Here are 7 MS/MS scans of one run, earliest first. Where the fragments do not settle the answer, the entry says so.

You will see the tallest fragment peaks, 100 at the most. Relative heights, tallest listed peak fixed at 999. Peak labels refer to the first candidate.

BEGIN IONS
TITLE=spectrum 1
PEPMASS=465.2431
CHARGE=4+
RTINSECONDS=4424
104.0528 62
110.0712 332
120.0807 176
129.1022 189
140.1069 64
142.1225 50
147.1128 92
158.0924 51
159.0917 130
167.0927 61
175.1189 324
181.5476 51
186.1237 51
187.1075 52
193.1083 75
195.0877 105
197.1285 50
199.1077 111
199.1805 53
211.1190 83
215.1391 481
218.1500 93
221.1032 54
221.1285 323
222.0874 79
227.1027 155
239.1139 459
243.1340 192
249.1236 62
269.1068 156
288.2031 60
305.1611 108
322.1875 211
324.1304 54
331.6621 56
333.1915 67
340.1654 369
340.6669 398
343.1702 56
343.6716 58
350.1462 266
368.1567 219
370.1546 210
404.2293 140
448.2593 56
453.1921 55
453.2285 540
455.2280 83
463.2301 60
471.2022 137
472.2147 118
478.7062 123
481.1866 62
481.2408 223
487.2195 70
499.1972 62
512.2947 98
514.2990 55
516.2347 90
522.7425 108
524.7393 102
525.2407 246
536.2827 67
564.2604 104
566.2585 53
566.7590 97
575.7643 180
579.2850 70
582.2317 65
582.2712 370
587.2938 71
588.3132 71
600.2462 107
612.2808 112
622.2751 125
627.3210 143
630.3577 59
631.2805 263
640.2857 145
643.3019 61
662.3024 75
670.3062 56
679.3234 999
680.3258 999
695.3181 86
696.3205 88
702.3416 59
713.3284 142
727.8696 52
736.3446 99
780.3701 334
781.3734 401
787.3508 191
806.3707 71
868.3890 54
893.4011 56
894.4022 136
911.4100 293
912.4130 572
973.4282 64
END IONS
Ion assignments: [(147.1128, "y1 +K"), (218.1500, "y2 +A"), (448.2593, "y4 +MV"), (806.3707, "y7 +NEN[Deamidated]"), (472.2147, "y8²⁺ +H"), (522.7425, "y9²⁺ +T"), (579.2850, "y10²⁺ +L"), (453.2285, "y12³⁺ +SL"), (727.8696, "y13²⁺ +P"), (404.2293, "b4"), (588.3132, "b6 +PS"), (129.1022, "y1-H2O"), (120.0807, "b3-H2O²⁺"), (104.0528, "M immonium"), (110.0712, "H immonium")]
First choice: AGKFPSLLTHNEN[Deamidated]MVAK
Confidence in the match: tentative
Close rivals: AGKFPSLLTHN[Deamidated]ENMVAK (tentative)
The site of the modification is ambiguous.

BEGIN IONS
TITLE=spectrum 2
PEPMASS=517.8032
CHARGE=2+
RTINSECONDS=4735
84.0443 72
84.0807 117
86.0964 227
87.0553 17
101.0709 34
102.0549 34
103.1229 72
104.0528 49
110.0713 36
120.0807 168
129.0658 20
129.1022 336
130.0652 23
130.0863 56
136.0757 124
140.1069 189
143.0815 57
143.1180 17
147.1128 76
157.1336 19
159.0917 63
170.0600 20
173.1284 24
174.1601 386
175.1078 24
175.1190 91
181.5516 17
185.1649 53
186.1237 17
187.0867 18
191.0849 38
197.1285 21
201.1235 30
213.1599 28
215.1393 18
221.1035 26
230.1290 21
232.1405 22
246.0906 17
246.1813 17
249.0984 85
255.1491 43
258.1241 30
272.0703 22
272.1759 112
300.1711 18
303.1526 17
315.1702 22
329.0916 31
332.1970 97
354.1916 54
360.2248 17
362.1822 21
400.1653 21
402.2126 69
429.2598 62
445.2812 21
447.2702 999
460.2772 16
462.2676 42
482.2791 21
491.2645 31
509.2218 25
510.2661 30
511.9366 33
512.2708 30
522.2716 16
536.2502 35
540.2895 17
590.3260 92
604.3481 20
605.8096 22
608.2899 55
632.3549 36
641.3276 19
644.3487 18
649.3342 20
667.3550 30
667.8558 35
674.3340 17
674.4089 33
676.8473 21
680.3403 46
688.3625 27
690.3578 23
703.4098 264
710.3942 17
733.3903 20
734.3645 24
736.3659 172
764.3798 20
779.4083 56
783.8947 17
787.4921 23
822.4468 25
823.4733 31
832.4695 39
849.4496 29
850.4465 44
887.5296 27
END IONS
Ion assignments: [(175.1190, "y1 +R"), (462.2676, "y4 +SLS"), (590.3260, "y5 +Q"), (703.4098, "y6 +L"), (887.5296, "y7 +K[Propionyl]"), (332.1970, "b2 +FK[Propionyl]"), (445.2812, "b3 +L"), (315.1702, "b2-NH3"), (84.0443, "Q-NH3 immonium"), (86.0964, "L/I immonium"), (101.0709, "Q immonium"), (120.0807, "F immonium")]
First choice: FK[Propionyl]LQSLSR
Confidence in the match: leaning

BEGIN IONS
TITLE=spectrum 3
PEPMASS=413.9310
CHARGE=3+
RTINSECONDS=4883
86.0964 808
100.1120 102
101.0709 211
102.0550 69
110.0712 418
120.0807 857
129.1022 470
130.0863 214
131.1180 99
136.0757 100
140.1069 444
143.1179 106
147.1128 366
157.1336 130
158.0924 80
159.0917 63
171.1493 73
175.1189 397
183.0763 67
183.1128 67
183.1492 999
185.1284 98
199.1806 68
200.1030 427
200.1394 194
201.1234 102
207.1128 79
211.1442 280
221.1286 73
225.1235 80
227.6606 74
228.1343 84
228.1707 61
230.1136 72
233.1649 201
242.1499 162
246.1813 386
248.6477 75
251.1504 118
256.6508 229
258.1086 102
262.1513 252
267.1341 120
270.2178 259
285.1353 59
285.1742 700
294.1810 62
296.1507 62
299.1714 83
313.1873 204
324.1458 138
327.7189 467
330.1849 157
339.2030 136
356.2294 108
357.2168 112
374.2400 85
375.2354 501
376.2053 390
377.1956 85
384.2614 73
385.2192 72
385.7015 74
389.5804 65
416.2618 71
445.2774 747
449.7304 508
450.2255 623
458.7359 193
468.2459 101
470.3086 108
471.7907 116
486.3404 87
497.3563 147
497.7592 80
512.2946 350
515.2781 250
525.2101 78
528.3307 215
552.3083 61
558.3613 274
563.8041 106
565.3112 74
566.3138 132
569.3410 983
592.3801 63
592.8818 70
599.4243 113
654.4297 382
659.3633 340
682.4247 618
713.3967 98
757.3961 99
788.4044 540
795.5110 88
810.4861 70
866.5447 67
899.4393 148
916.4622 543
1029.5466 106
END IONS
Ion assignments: [(147.1128, "y1 +K"), (246.1813, "y2 +V"), (374.2400, "y3 +Q"), (445.2774, "y4 +A"), (558.3613, "y5 +L"), (471.7907, "y8²⁺ +RDI"), (528.3307, "y9²⁺ +I"), (227.6606, "b3²⁺ +K[Propionyl]IR"), (569.3410, "b4 +D"), (285.1742, "b4²⁺"), (682.4247, "b5 +I"), (795.5110, "b6 +L"), (866.5447, "b7 +A"), (129.1022, "y1-H2O"), (130.0863, "y1-NH3"), (228.1707, "y2-H2O"), (356.2294, "y3-H2O"), (357.2168, "y3-NH3"), (157.1336, "a1"), (270.2178, "a2"), (654.4297, "a5"), (299.1714, "internal-AQV"), (313.1873, "internal-LAQ"), (385.2192, "internal-IRD"), (86.0964, "L/I immonium"), (101.0709, "Q immonium")]
First choice: K[Propionyl]IRDILAQVK
Confidence in the match: tentative
Close rivals: [Propionyl]-KIRDILAQVK (doubtful)
The site of the modification is ambiguous.

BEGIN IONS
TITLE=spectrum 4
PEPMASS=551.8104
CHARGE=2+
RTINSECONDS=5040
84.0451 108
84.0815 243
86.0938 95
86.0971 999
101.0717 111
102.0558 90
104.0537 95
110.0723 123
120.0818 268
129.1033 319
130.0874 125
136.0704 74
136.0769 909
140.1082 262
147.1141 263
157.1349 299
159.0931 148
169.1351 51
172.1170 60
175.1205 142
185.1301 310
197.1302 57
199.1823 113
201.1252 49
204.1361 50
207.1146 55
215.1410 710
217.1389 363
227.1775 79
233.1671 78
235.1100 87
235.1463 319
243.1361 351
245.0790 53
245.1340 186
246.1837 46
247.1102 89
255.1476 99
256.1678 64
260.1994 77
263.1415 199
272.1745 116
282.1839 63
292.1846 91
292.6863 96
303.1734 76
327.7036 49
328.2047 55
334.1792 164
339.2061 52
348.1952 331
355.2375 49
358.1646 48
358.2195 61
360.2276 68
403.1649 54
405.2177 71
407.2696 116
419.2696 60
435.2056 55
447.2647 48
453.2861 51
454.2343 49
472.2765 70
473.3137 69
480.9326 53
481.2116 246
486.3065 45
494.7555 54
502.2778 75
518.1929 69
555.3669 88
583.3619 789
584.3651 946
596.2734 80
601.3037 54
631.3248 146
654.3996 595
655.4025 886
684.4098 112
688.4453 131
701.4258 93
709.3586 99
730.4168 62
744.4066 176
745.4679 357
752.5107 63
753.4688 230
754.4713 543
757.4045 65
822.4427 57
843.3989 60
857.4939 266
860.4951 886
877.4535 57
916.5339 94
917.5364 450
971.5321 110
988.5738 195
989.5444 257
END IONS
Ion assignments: [(147.1141, "y1 +K"), (260.1994, "y2 +L"), (407.2696, "y3 +F"), (688.4453, "y5 +PK[Propionyl]"), (745.4679, "y6 +G"), (860.4951, "y7 +D"), (989.5444, "y8 +E"), (243.1361, "b2 +LE"), (358.1646, "b3 +D"), (129.1033, "y1-H2O"), (130.0874, "y1-NH3"), (971.5321, "y8-H2O"), (215.1410, "a2"), (339.2061, "internal-GPK[Propionyl]"), (454.2343, "internal-DGPK[Propionyl]"), (84.0451, "E-H2O immonium"), (84.0815, "K-NH3 immonium"), (86.0971, "L/I immonium"), (102.0558, "E immonium"), (120.0818, "F immonium")]
First choice: LEDGPK[Propionyl]FLK
Confidence in the match: fairly confident
Monoisotopic mass: 1101.6070 Da; Mass error: -0.7 ppm; Order not shown by the fragments: P5-K6

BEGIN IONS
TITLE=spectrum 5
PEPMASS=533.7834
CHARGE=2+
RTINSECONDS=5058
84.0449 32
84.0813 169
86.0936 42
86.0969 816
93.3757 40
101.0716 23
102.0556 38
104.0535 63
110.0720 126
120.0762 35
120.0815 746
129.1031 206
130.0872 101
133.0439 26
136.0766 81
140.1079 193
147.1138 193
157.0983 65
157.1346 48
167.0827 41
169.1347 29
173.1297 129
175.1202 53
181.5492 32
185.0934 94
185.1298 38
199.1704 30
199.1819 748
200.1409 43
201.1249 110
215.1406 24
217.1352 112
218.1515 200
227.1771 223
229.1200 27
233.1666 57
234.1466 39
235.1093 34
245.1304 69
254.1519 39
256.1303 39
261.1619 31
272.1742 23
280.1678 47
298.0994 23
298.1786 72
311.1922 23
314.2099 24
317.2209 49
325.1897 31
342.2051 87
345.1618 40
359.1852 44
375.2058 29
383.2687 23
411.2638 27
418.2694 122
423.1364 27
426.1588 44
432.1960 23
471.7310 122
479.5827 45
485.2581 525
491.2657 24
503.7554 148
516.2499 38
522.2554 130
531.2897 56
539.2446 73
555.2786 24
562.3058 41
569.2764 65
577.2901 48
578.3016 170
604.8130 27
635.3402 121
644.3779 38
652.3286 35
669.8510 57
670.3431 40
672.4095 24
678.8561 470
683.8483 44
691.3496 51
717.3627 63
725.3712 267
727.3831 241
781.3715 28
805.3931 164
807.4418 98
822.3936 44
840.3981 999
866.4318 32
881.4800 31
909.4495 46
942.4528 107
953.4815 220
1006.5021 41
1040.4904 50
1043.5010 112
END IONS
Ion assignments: [(147.1138, "y1 +K"), (234.1466, "y2 +S"), (418.2694, "y3 +K[Propionyl]"), (578.3016, "y4 +C[Carbamidomethyl]"), (725.3712, "y5 +F"), (840.3981, "y6 +D"), (953.4815, "y7 +L"), (227.1771, "b2 +LL"), (342.2051, "b3 +D"), (129.1031, "y1-H2O"), (130.0872, "y1-NH3"), (822.3936, "y6-H2O"), (199.1819, "a2"), (314.2099, "a3"), (201.1249, "internal-LD-CO"), (229.1200, "internal-LD"), (345.1618, "internal-C[Carbamidomethyl]K[Propionyl]"), (423.1364, "internal-DFC[Carbamidomethyl]"), (432.1960, "internal-C[Carbamidomethyl]K[Propionyl]S"), (84.0813, "K-NH3 immonium"), (86.0969, "L/I immonium"), (120.0815, "F immonium"), (133.0439, "C(cam) immonium")]
First choice: LLDFC[Carbamidomethyl]K[Propionyl]SK
Confidence in the match: fairly confident
Monoisotopic mass: 1065.5529 Da; Mass error: -0.6 ppm; Order not shown by the fragments: none

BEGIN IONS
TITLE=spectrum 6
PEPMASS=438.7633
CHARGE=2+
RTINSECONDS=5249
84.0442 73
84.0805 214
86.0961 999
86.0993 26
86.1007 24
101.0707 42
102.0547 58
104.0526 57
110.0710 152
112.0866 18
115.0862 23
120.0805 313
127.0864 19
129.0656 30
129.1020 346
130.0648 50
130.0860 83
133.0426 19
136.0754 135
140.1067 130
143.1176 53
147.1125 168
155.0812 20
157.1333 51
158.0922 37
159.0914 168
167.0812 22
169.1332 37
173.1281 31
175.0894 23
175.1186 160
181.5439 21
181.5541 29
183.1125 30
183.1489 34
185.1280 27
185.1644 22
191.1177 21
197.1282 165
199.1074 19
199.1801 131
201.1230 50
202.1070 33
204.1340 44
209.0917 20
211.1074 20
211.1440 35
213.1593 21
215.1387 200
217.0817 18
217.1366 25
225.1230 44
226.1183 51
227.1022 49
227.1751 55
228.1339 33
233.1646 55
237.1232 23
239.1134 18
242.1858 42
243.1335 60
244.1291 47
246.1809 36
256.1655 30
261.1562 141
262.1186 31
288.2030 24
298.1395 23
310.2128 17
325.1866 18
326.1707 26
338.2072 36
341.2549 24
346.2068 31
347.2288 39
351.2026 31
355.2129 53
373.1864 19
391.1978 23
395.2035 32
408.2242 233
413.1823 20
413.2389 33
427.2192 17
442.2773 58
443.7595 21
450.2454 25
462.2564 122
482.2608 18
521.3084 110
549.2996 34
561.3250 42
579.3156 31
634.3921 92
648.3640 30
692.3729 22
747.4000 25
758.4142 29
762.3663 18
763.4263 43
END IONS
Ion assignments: [(147.1125, "y1 +K"), (261.1562, "y2 +N"), (408.2242, "y3 +F"), (521.3084, "y4 +I"), (634.3921, "y5 +L"), (243.1335, "b2 +EL"), (129.1020, "y1-H2O"), (130.0860, "y1-NH3"), (244.1291, "y2-NH3"), (391.1978, "y3-NH3"), (225.1230, "b2-H2O"), (338.2072, "b3-H2O"), (102.0547, "a1"), (215.1387, "a2"), (84.0442, "E-H2O immonium"), (84.0805, "K-NH3 immonium"), (86.0961, "L/I immonium"), (120.0805, "F immonium")]
First choice: ELLIFNK
Confidence in the match: fairly confident
Monoisotopic mass: 875.5117 Da; Mass error: +0.4 ppm; Order not shown by the fragments: E1-L2

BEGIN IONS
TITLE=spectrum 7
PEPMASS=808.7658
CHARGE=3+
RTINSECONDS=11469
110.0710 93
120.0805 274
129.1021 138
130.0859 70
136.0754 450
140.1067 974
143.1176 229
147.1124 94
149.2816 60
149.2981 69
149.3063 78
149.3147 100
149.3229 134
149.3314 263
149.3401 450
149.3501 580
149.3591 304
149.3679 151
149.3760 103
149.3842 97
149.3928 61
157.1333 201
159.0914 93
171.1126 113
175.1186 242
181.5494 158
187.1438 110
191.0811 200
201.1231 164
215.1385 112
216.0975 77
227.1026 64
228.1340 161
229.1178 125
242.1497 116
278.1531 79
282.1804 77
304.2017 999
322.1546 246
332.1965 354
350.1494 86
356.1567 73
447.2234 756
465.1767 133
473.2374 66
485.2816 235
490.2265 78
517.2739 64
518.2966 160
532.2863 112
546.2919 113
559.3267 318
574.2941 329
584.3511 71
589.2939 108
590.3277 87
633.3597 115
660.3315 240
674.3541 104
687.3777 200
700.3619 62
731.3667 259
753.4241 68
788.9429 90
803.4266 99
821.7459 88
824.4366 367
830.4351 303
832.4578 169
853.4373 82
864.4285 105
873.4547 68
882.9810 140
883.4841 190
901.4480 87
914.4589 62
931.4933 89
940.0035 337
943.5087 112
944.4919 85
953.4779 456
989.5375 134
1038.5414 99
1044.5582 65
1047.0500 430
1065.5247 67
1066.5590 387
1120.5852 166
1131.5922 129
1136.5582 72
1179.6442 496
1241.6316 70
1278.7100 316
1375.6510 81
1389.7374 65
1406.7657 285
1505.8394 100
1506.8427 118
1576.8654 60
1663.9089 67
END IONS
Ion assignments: [(175.1186, "y1 +R"), (517.2739, "y4 +NLD"), (574.2941, "y5 +G"), (687.3777, "y6 +I"), (824.4366, "y7 +H"), (953.4779, "y8 +E"), (1066.5590, "y9 +I"), (1179.6442, "y10 +L"), (590.3277, "y10²⁺"), (1278.7100, "y11 +V"), (1406.7657, "y12 +Q"), (1505.8394, "y13 +V"), (753.4241, "y13²⁺"), (1576.8654, "y14 +A"), (788.9429, "y14²⁺"), (1663.9089, "y15 +S"), (832.4578, "y15²⁺"), (882.9810, "y16²⁺ +T"), (940.0035, "y17²⁺ +N"), (989.5375, "y18²⁺ +V"), (1047.0500, "y19²⁺ +D"), (1120.5852, "y20²⁺ +F"), (332.1965, "b2 +K[Propionyl]F"), (447.2234, "b3 +D"), (546.2919, "b4 +V"), (660.3315, "b5 +N"), (1389.7374, "y12-NH3"), (931.4933, "y17-NH3²⁺"), (1038.5414, "y19-NH3²⁺"), (322.1546, "b5-NH3²⁺"), (901.4480, "b8-H2O"), (157.1333, "a1"), (304.2017, "a2"), (518.2966, "a4"), (143.1176, "internal-AV-CO"), (171.1126, "internal-AV"), (201.1231, "internal-LD-CO"), (216.0975, "internal-NT"), (228.1340, "internal-VQ"), (229.1178, "internal-LD"), (110.0710, "H immonium"), (120.0805, "F immonium"), (883.4841, "y16²⁺ 13C"), (1506.8427, "y13 13C")]
First choice: K[Propionyl]FDVNTSAVQVLIEHIGNLDR
Confidence in the match: fairly confident
Monoisotopic mass: 2423.2809 Da; Mass error: -2.2 ppm; Order not shown by the fragments: N18-D20

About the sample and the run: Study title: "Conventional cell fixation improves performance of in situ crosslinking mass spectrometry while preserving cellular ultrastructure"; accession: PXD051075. Organisms in this study: Escherichia coli and Homo sapiens. The study tests whether pre-fixing cells with 4% formaldehyde, optionally followed by Triton X-100 permeabilization, preserves cell structure and improves in situ protein labeling and crosslinking for crosslinking mass spectrometry. These runs are monovalent NHS-ester labeling experiments in A549 lung carcinoma cells, comparing live cells with formaldehyde-fixed and fixed plus permeabilized cells, to measure the percent of the proteome labeled. Experimental condition: strain: A549; material: cells; treatment: 4% formaldehyde fixation; dose: 1 mM labeling reagent; time: 30 min labeling; medium: Ham's F-12K with 10% FBS. The digesting enzyme was trypsin. Instrument and fragmentation method: Orbitrap Eclipse, HCD.